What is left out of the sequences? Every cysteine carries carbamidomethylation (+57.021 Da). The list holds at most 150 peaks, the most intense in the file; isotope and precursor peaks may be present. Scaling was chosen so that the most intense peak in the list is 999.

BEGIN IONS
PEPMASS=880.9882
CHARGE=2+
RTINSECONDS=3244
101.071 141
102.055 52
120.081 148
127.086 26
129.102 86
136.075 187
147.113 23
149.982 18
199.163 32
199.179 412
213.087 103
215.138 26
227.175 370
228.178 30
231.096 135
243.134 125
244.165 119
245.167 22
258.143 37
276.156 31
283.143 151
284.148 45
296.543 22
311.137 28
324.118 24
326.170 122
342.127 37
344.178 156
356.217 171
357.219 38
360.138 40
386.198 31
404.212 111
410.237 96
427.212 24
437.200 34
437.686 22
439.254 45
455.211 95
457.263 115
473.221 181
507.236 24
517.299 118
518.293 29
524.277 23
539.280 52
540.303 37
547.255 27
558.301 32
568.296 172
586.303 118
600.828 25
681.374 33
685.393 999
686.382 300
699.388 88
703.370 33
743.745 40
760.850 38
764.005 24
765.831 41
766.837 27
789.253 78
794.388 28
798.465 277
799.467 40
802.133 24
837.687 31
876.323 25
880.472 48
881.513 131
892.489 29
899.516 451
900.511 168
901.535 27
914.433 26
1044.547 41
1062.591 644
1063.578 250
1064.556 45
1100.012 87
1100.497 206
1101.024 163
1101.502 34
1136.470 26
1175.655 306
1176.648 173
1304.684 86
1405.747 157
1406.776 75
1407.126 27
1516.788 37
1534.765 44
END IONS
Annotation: 147.113: y1 | 276.156: y2 | 404.212: y3 | 517.299: y4 | 685.393: y6 | 798.465: y7 | 899.516: y8 | 1062.591: y9 | 1175.655: y10 | 1304.684: y11 | 1405.747: y12 | 703.370: y12++ | 1534.765: y13 | 227.175: b2 | 356.217: b3 | 457.263: b4 | 586.303: b5 | 699.388: b6 | 129.102: y1-H2O | 258.143: y2-H2O | 386.198: y3-H2O | 1044.547: y9-H2O | 1516.788: y13-H2O | 439.254: b4-H2O | 568.296: b5-H2O | 681.374: b6-H2O | 199.179: a2 | 213.087: internal-ET-H2O | 215.138: internal-TL | 231.096: internal-ET | 243.134: internal-LE | 326.170: internal-LET-H2O | 342.127: internal-ETE-H2O | 344.178: internal-LET | 360.138: internal-ETE | 410.237: internal-PALQ | 473.221: internal-LETE | 539.280: internal-PALQE | 101.071: Q immonium | 102.055: E immonium | 136.075: Y immonium | 228.178: b2 iso1 | 357.219: b3 iso1 | 799.467: y7 iso1 | 900.511: y8 iso1 | 1176.648: y10 iso1
Top candidate: LLETELYTLPALQEK (prob. 99%)
Formula: C81H133N17O26; Calculated monoisotopic mass: 1759.9608 Da; Cleavages seen: 12 of 14; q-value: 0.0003; From protein: ComE operon protein 4 (comER, P39696); Precursor neutral mass: 1759.962 Da; Stretches of unproven order: P10-A11

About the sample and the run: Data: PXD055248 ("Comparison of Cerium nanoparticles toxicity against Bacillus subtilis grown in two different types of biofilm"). The sample originates from Bacillus subtilis. Experimental condition: strain: NCIB3610. Digestion of the proteins employed trypsin. Measurements were performed with Q Exactive as the instrument.